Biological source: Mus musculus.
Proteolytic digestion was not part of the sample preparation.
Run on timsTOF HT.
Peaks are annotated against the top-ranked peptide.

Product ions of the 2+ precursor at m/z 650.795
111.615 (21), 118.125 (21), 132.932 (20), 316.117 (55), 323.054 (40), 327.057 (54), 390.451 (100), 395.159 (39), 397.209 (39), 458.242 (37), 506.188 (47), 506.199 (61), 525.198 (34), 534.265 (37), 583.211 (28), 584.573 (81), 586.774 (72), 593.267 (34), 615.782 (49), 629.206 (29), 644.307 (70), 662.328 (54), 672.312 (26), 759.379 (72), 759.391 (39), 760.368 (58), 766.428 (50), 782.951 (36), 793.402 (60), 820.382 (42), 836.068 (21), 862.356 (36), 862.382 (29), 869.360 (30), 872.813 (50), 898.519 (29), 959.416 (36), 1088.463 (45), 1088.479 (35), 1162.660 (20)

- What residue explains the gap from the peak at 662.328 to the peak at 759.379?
  Gap: 97.051 | Match: proline (P) | Residue mass: 97.053

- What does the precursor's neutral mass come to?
  1299.575 Da, where the mass equals 2 times (m/z − 1.00728).

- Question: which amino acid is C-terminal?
  Proline (P)

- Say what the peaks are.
  397.21 [y_4+]; 534.27 [y_5+]; 662.33 [y_6+]; 759.38 [y_7+]; 1088.46 [b_10+]; 593.27 [b_11++]; 644.31 [y_6-H2O+]; 395.16 [b_4-H2O+]; 316.12 [internal-GEE]

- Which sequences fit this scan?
  EPGEEPQHPSPP - near certain, 99%

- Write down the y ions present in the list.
  y4, y5, y6 and y7.

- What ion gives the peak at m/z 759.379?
  It is y_7+ at m/z 759.379: the last 7 residues (PQHPSPP), charge 1+.

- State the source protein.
  Protein phosphatase 1 regulatory subunit 1B (Ppp1r1b, Q60829), residues 183 to 194.

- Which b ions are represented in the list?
  b10 and b11.